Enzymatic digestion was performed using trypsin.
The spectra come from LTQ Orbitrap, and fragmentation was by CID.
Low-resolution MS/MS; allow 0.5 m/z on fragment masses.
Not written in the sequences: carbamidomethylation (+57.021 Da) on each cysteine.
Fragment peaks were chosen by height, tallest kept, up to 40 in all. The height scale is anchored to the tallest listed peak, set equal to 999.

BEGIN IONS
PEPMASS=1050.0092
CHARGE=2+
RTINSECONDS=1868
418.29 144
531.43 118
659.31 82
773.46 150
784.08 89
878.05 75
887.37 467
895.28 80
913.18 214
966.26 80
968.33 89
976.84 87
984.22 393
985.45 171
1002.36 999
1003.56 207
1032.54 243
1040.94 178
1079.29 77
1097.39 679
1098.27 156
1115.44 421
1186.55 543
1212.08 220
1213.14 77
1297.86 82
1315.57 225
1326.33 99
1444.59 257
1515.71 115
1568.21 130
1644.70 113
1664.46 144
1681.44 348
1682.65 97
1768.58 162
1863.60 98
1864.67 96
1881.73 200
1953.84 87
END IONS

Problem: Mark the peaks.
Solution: 418.29 -> y4 | 531.43 -> y5 | 659.31 -> y6 | 773.46 -> y7 | 887.37 -> y8 | 1002.36 -> y9 | 1115.44 -> y10 | 1186.55 -> y11 | 1315.57 -> y12 | 1444.59 -> y13 | 1515.71 -> y14 | 1644.70 -> y15 | 968.33 -> y17²⁺ | 784.08 -> b6 | 913.18 -> b7 | 984.22 -> b8 | 1097.39 -> b9 | 1326.33 -> b11 | 1681.44 -> b14 | 1768.58 -> b15 | 1881.73 -> b16 | 878.05 -> y16-H2O²⁺ | 895.28 -> b7-H2O | 966.26 -> b8-H2O | 1079.29 -> b9-H2O | 1664.46 -> b14-NH3 | 1863.60 -> b16-H2O | 1040.94 -> parent-H2O²⁺ | 1003.56 -> y9 isotope | 1098.27 -> b9 isotope

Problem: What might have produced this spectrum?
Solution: YYQEAEEALDNNQLSLAK
Chance of being right: 0.99

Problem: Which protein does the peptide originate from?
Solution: Lipoprotein (lp_0473, F9UKV7), residues 87 to 104.

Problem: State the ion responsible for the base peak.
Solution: m/z: 1002.36 | Ion: y9 | Description: the last 9 residues (DNNQLSLAK), charge 1+

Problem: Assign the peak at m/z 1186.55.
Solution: The m/z 1186.55 peak is y11, meaning the last 11 residues (ALDNNQLSLAK), charge 1+.